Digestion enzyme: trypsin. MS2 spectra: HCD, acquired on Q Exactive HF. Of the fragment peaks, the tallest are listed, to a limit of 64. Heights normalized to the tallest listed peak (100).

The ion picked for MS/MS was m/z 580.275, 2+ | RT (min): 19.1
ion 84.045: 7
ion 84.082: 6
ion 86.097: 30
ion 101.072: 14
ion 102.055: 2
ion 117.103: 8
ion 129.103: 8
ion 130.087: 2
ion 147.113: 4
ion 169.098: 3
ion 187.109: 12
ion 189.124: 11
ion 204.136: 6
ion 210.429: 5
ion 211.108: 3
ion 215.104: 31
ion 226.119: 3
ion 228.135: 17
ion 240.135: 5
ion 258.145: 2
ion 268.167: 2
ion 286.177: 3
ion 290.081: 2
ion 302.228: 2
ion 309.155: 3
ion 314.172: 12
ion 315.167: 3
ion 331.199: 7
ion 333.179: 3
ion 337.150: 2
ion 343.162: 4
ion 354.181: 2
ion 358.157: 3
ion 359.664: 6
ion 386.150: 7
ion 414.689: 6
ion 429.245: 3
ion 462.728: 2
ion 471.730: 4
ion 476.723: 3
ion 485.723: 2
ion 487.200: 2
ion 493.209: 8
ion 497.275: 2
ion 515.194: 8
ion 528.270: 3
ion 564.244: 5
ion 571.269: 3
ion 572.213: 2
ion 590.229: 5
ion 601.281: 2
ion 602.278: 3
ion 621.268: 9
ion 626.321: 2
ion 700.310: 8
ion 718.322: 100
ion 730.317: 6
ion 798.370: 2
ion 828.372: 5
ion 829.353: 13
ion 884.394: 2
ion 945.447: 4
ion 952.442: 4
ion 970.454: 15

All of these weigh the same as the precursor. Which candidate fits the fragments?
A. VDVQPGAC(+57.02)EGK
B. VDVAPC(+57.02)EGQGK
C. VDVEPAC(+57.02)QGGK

Select A (VDVQPGAC(+57.02)EGK). Compare the matched b and y ions: 11 for A, 6 for B and 5 for C.

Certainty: 99%
Fragment assignments: 718.322: y7, 215.104: b2, 228.135: internal VQ, 101.072: imm. Q, 829.353: y8-NH3, 187.109: a2, 314.172: b3, 621.268: y6, 515.194: internal PGAC(+57.02)E, 129.103: y1-H2O, 700.310: y7-H2O, 493.209: y4, 84.045: imm. E-H2O, 386.150: internal PGAC(+57.02), 84.082: imm. K-NH3, 414.689: y8-H2O++, 359.664: y7++, 204.136: y2, 564.244: y5, 828.372: y8-H2O, 343.162: internal DVQ, 147.113: y1, 945.447: y9, 571.269: prec-H2O++, 333.179: y3, 315.167: y3-H2O, 226.119: internal QP, 286.177: a3, 290.081: internal C(+57.02)E, 102.055: imm. E, 130.087: y1-NH3, 572.213: internal PGAC(+57.02)EG, 354.181: internal QPGA